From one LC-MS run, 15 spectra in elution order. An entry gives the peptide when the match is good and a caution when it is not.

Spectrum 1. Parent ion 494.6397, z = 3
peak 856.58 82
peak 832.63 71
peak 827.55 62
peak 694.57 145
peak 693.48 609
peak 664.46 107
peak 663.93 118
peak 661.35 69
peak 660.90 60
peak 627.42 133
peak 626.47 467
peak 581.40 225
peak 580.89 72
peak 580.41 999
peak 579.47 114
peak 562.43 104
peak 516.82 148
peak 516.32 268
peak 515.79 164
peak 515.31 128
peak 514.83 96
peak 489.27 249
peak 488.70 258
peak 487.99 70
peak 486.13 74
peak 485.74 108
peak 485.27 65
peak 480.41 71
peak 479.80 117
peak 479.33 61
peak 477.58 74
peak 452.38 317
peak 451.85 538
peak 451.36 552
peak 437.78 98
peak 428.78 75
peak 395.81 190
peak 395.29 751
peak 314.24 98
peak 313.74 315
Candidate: no confident match
Observed mass: 1480.897 Da

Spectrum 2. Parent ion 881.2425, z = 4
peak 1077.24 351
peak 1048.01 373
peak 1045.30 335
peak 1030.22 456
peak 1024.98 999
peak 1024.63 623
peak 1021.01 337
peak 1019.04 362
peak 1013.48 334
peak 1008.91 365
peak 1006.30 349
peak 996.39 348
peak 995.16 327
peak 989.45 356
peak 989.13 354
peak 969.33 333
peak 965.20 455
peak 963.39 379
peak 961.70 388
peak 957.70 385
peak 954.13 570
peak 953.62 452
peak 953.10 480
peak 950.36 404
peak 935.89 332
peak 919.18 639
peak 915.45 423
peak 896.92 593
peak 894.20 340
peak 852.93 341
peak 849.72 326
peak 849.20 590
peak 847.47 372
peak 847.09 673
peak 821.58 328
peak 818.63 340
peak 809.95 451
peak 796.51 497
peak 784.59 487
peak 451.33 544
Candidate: (+304.21)-LVEGK(+304.21)SQIQTPNPNQGQWSGQNAK(+304.21)
Reliability: tentative
Observed mass: 3520.941 Da
Ion assignments: 451.33 y1, 796.51 b9++, 809.95 y12++, 821.58 y5, 847.09 b10++, 915.45 y14++, 1030.22 y16++

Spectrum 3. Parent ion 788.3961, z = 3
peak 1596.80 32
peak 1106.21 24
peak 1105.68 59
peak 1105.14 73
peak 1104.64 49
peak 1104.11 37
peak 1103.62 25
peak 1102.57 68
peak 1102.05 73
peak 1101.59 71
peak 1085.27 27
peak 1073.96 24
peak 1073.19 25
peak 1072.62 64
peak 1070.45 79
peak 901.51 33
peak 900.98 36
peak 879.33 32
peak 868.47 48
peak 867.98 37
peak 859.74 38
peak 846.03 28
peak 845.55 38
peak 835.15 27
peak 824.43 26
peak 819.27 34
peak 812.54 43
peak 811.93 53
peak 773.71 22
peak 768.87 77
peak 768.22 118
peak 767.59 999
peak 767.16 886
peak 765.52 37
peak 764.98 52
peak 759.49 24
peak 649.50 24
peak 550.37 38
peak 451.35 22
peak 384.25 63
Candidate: (+304.21)-YFLTM(+15.99)EMGSTDC(+57.02)RK(+304.21)
Reliability: leaning
Also possible: (+304.21)-YFLTMEM(+15.99)GSTDC(+57.02)RK(+304.21) (doubtful)
The doubt is over which residue is modified.
Observed mass: 2362.166 Da
Ion assignments, taking the likeliest candidate: 384.25 y3++, 451.35 y1, 767.16 y3, 1070.45 y6, 1596.80 b11

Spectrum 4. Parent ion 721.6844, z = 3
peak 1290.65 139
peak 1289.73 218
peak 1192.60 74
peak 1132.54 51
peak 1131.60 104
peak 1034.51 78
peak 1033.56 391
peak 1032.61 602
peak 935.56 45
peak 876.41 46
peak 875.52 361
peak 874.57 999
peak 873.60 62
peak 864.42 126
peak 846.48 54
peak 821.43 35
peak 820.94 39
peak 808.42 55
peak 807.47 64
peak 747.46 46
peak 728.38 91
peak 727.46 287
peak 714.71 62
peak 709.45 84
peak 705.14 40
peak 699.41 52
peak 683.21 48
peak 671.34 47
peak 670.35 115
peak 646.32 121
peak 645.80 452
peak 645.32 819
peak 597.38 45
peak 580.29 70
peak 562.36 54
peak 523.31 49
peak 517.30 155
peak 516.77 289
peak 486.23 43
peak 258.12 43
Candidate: (+304.21)-STSFFPC(+57.02)PAGHFNSFR
Reliability: confident
Elemental formula: C93[13C]7H140N24[15N]2O26S; Matched intensity: 80%; Observed mass: 2162.031 Da; Residues whose order the peaks leave open: S1-S3, N13-R16
Ion assignments: 516.77 y9++, 523.31 y4, 562.36 b3-H2O, 580.29 b3, 645.32 y11++, 670.35 y5, 671.34 y5 13C, 699.41 a4, 709.45 b4-H2O, 727.46 b4, 728.38 b4 13C, 747.46 b11++, 807.47 y6, 820.94 b12++, 864.42 y7, 874.57 b5, 875.52 b5 13C, 935.56 y8, 1032.61 y9, 1033.56 y9 13C, 1131.60 b7, 1132.54 b7 13C, 1192.60 y10, 1289.73 y11, 1290.65 y11 13C

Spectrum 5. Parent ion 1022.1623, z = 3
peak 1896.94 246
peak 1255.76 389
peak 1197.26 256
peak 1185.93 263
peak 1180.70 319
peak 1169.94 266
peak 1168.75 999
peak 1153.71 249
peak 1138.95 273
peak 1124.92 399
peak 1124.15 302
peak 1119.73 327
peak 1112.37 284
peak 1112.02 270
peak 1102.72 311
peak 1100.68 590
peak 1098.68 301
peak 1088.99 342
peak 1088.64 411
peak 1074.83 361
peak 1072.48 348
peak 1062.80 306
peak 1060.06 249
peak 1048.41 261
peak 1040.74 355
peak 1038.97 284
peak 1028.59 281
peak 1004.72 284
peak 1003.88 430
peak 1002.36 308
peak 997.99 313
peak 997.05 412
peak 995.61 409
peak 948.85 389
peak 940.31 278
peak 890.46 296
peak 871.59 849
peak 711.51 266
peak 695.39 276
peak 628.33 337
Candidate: (+304.21)-NYLSM(+15.99)VGSC(+57.02)C(+57.02)TSESPTVC(+57.02)FLK(+304.21)
Reliability: fairly confident
Elemental formula: C118[13C]14H212N28[15N]4O42S4; Matched intensity: 41%; Protein match: Vitamin D-binding protein (GC, F6WR51); Observed mass: 3063.465 Da; Residues whose order the peaks leave open: N1-L3, S4-V6, G7-E13, P15-T16, F19-K21
Ion assignments: 628.33 y8++, 695.39 b3, 711.51 y3, 871.59 y4, 940.31 b14-H2O++, 948.85 b14++, 1028.59 b6, 1038.97 b16-H2O++, 1048.41 b16++, 1088.64 b17-H2O++, 1168.75 y7, 1169.94 y7 13C, 1185.93 y18++, 1255.76 y8, 1896.94 b14

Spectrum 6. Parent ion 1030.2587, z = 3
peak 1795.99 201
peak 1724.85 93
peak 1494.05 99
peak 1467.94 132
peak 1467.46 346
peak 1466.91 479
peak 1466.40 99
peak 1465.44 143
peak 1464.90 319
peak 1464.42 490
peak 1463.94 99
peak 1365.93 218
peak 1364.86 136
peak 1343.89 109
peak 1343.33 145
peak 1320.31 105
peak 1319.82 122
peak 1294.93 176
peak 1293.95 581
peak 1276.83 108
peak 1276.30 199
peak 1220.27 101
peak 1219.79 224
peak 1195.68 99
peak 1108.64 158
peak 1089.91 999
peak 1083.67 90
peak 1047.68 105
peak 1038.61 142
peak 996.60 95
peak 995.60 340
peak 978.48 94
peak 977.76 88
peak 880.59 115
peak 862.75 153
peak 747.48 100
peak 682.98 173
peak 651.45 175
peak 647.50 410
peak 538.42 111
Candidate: (+304.21)-VFSNGADLSGITEEAPLK(+304.21)LSK(+304.21)
Reliability: confident
Elemental formula: C120[13C]21H233N27[15N]6O42; Matched intensity: 58%; Observed mass: 3087.754 Da; Residues whose order the peaks leave open: F2-A6, G10-I11, P16-L17
Ion assignments: 538.42 y2, 647.50 y6++, 651.45 y3, 747.48 y8++, 862.75 y10++, 880.59 b6, 978.48 b7-NH3, 995.60 b7, 996.60 b7 13C, 1047.68 y14++, 1083.67 y4, 1108.64 b8, 1195.68 b9, 1219.79 b18++, 1276.30 b19++, 1293.95 y6, 1294.93 y6 13C, 1319.82 b20++, 1343.33 y20++, 1364.86 y7, 1365.93 b11, 1466.91 b12, 1494.05 y8, 1724.85 b14, 1795.99 b15

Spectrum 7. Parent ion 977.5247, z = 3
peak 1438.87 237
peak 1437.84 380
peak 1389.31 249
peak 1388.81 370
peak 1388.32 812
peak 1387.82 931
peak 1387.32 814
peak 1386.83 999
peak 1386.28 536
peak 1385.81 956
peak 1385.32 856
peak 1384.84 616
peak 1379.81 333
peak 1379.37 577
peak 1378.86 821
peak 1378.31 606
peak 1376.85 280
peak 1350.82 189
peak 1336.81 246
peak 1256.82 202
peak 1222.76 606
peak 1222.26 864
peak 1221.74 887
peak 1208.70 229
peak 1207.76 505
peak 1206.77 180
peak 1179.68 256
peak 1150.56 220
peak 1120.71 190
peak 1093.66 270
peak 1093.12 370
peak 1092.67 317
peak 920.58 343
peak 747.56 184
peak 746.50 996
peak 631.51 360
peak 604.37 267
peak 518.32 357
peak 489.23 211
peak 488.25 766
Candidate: no confident match
Observed mass: 2929.552 Da

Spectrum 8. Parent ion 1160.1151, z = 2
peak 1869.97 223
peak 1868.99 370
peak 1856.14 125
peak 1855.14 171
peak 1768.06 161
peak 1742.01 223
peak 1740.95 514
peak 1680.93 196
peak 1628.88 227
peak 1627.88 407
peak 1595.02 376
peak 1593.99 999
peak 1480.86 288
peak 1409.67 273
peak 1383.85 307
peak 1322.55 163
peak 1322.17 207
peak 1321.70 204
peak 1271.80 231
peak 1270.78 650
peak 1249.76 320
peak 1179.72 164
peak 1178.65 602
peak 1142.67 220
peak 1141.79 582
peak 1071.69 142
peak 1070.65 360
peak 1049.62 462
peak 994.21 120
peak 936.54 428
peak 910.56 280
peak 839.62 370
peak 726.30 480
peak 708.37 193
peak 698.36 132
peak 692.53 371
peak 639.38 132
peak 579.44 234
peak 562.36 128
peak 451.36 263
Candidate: (+304.21)-C(+57.02)SSSPLLEAC(+57.02)AFLQK(+304.21)
Reliability: confident
Elemental formula: C89[13C]14H169N21[15N]4O30S2; Matched intensity: 93%; Observed mass: 2318.216 Da; Residues whose order the peaks leave open: P5-L6
Ion assignments: 451.36 y1, 579.44 y2, 639.38 b3, 692.53 y3, 698.36 a4, 708.37 b4-H2O, 726.30 b4, 839.62 y4, 910.56 y5, 936.54 b6, 1049.62 b7, 1070.65 y6, 1071.69 y6 13C, 1141.79 y7, 1142.67 y7 13C, 1178.65 b8, 1179.72 b8 13C, 1249.76 b9, 1270.78 y8, 1271.80 y8 13C, 1383.85 y9, 1409.67 b10, 1480.86 b11, 1593.99 y11, 1595.02 y11 13C, 1627.88 b12, 1628.88 b12 13C, 1680.93 y12, 1740.95 b13, 1742.01 b13 13C, 1768.06 y13, 1855.14 y14, 1856.14 y14 13C, 1868.99 b14, 1869.97 b14 13C

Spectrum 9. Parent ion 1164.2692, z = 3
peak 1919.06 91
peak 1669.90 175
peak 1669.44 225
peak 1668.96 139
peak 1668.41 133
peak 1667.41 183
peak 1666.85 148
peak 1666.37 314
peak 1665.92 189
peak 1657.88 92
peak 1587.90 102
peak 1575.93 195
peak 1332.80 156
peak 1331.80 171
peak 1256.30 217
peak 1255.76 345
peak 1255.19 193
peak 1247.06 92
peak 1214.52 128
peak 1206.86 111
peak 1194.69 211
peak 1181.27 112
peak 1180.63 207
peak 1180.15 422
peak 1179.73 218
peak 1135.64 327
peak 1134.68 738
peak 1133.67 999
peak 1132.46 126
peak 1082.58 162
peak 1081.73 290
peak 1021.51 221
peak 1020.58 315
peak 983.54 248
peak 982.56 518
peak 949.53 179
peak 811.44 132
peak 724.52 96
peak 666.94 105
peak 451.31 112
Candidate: (+304.21)-NQEC(+57.02)IALPENIC(+57.02)GIGWHLVGNSC(+57.02)LK(+304.21)
Reliability: fairly confident
Elemental formula: C139[13C]14H246N38[15N]4O44S3; Matched intensity: 54%; Observed mass: 3489.786 Da; Residues whose order the peaks leave open: N1-I5, P8-W16, G20-N21, C23-L24
Ion assignments: 451.31 y1, 724.52 y3, 811.44 y4, 949.53 b5, 982.56 y6, 983.54 y6 13C, 1020.58 b6, 1021.51 b6 13C, 1081.73 y7, 1082.58 y7 13C, 1133.67 b7, 1134.68 b7 13C, 1179.73 y18++, 1194.69 y8, 1255.19 b19++, 1331.80 y9, 1332.80 y9 13C

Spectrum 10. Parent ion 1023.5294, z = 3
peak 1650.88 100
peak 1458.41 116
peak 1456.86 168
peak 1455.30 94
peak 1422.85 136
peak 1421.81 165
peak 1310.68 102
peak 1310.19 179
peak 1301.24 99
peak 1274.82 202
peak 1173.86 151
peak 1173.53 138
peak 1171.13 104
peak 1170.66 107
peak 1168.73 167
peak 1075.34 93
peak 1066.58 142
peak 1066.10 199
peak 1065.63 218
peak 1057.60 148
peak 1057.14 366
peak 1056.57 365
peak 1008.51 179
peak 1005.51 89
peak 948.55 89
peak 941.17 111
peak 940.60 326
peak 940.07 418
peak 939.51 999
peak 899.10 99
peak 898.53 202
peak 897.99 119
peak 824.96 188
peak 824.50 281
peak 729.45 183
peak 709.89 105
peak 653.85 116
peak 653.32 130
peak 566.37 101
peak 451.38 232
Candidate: (+304.21)-IEAYNIC(+57.02)HLNDFTFSPIYDK(+304.21)
Reliability: confident
Elemental formula: C129[13C]14H212N28[15N]4O40S; Matched intensity: 54%; Observed mass: 3067.566 Da; Residues whose order the peaks leave open: I1-I6, N10-D11, F14-S15, P16-I17
Ion assignments: 451.38 y1, 566.37 y2, 653.32 b8++, 709.89 b9++, 729.45 y3, 824.50 b11++ or y4-H2O, 897.99 b12++, 939.51 y5, 948.55 b13++, 1008.51 b6, 1056.57 b15-H2O++, 1065.63 b15++, 1168.73 b7, 1170.66 b17++, 1173.86 y7, 1274.82 y8, 1421.81 y9, 1422.85 y9 13C, 1650.88 y11

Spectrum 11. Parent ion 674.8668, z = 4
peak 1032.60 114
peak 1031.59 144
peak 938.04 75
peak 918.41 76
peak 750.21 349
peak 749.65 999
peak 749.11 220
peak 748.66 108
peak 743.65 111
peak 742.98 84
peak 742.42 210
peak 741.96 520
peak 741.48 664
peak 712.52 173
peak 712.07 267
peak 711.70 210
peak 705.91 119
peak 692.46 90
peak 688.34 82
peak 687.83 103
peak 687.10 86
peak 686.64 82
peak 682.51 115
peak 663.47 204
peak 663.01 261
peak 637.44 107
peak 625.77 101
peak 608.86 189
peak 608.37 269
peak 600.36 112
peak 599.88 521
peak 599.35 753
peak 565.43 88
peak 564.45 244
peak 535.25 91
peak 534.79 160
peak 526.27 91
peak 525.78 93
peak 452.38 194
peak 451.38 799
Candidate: (+304.21)-TLYLADSFPTNFGDSAGALK(+304.21)
Reliability: fairly confident
Elemental formula: C111[13C]14H192N24[15N]4O37; Matched intensity: 25%; Observed mass: 2695.438 Da; Residues whose order the peaks leave open: T1-Y3, L4-F8, P9-A16
Ion assignments: 451.38 y1, 452.38 y1 13C, 564.45 y2, 565.43 y2 13C, 682.51 b3, 692.46 y4, 741.48 y12++, 1031.59 b17++

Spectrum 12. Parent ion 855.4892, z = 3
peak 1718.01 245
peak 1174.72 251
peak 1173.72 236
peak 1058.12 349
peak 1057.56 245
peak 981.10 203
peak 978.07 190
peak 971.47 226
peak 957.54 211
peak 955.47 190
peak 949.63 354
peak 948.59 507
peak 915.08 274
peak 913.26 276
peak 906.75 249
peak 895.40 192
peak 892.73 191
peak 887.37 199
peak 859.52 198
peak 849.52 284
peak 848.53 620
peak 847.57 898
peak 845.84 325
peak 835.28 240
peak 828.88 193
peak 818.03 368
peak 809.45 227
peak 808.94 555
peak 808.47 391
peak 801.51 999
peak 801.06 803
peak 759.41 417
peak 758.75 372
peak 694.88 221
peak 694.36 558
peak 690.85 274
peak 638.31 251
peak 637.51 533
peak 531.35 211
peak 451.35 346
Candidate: no reliable match
Observed mass: 2563.446 Da

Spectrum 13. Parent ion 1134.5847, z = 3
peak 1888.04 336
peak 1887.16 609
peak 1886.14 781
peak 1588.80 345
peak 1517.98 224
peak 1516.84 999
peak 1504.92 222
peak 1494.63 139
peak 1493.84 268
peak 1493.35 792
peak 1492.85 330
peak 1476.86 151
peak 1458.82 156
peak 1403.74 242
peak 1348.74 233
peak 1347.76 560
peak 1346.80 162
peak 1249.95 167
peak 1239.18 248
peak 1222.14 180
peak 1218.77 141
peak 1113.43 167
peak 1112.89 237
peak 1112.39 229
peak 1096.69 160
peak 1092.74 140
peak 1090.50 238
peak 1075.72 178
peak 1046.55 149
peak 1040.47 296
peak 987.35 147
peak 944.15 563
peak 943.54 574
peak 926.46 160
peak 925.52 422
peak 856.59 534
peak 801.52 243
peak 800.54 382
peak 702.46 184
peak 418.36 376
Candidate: (+304.21)-LPWVC(+57.02)EEGAGIPTVLQGHIDC(+57.02)GSLLGYR
Reliability: fairly confident
Elemental formula: C145[13C]7H238N38[15N]2O44S2; Matched intensity: 60%; Observed mass: 3400.732 Da; Residues whose order the peaks leave open: P2-V4, C5-E7, G8-A9, P12-V14, L15-I19, C21-R28
Ion assignments: 418.36 b1, 702.46 b10++, 800.54 b4, 801.52 b4 13C, 925.52 y8, 926.46 y8 13C, 943.54 y17++, 1040.47 y9, 1092.74 y21++, 1218.77 b7, 1239.18 b20++, 1346.80 b9, 1347.76 y12 or b22++, 1403.74 b10, 1458.82 y13-NH3, 1492.85 y27++, 1516.84 b11, 1517.98 b11 13C, 1588.80 y14, 1886.14 y17, 1887.16 y17 13C

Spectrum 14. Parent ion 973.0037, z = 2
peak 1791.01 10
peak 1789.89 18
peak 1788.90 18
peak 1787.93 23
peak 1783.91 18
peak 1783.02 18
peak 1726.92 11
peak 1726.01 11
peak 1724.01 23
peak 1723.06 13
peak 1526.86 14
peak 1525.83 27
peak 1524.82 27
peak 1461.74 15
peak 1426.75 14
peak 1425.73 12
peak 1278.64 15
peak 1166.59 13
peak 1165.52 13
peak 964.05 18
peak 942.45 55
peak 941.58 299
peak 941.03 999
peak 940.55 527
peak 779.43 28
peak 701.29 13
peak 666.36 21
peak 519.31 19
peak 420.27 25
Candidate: not identified
Observed mass: 1943.993 Da

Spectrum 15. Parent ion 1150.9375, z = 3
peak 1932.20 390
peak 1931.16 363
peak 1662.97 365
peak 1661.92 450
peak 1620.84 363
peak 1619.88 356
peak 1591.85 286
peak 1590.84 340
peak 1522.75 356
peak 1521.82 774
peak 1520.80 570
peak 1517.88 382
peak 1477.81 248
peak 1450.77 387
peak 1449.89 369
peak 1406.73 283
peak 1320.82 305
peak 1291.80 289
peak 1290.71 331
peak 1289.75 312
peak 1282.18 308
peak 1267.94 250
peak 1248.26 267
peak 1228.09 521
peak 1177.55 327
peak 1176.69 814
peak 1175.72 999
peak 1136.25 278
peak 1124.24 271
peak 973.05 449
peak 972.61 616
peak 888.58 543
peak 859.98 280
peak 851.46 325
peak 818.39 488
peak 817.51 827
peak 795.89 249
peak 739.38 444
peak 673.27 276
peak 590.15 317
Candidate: (+304.21)-LVNSVAGC(+57.02)ADDALAGLVAC(+57.02)NPNLQLLQGHR
Reliability: fairly confident
Elemental formula: C140[13C]7H245N43[15N]2O46S2; Matched intensity: 56%; Observed mass: 3449.791 Da; Residues whose order the peaks leave open: L1-V5, G7-D11, P21-L23, Q24-R30
Ion assignments: 795.89 b13++, 817.51 b5, 818.39 b5 13C, 851.46 y7, 859.98 b15++, 888.58 b6, 1175.72 y10, 1282.18 y24++, 1289.75 y11, 1406.73 b11, 1449.89 y12, 1450.77 y12 13C, 1477.81 b12, 1520.80 y13, 1590.84 b13, 1591.85 b13 13C, 1619.88 y14, 1620.84 y14 13C, 1661.92 b14, 1662.97 b14 13C, 1931.16 b17, 1932.20 b17 13C

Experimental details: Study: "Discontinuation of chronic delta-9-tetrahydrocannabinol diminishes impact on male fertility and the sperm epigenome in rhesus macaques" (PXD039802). The sample originates from Macaca mulatta. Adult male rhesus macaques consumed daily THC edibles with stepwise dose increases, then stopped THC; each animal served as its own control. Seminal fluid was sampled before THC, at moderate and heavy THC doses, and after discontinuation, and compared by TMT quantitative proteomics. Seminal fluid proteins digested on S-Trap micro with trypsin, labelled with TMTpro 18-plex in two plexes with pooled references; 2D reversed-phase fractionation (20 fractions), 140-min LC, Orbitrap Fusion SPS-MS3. Experimental condition: run type: fraction series; material: seminal fluid; mixed conditions: pre-THC, moderate THC, heavy THC and post-discontinuation samples plus pooled reference. The peptides come from proteins digested with trypsin. The spectra were recorded on Orbitrap Fusion. Fragments were measured at unit resolution, so match them within 0.5 m/z.